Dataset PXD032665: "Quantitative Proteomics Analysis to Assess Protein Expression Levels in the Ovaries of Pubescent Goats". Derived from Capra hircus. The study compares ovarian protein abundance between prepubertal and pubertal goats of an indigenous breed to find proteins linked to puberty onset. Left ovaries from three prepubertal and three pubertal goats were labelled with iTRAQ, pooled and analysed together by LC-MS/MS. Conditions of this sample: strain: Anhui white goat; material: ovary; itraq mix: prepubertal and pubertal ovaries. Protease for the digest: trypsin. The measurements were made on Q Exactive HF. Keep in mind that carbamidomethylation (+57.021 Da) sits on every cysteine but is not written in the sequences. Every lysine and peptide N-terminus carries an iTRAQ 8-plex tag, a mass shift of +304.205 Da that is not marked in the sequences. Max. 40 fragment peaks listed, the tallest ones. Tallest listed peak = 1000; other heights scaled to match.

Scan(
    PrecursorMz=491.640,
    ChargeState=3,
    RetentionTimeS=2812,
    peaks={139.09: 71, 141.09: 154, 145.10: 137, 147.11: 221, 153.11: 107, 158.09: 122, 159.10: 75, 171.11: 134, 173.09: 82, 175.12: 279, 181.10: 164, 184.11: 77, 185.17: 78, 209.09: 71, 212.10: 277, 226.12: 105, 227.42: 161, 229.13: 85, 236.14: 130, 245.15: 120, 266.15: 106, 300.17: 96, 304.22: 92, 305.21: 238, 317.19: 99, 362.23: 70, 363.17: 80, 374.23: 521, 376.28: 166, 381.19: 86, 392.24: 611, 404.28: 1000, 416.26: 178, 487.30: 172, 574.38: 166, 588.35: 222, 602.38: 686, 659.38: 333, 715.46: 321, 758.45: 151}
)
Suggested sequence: SPILVATAVAAR, 99%
PTMs: only the fixed ones; Formula: C59[13C]7H117N18[15N]O18; Calculated monoisotopic mass: 1471.9029 Da; Intensity explained: 39%; Bond coverage: 8 of 11; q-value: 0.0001; Observed mass: 1471.898 Da
Fragment ions: 158.09 [y1-NH3]; 171.11 [internal VA]; 173.09 [internal AT]; 175.12 [y1]; 229.13 [y2-NH3]; 300.17 [y3-NH3]; 317.19 [y3]; 416.26 [y4]; 487.30 [y5]; 574.38 [a3]; 588.35 [y6]; 602.38 [b3]; 659.38 [y7]; 715.46 [b4]; 758.45 [y8]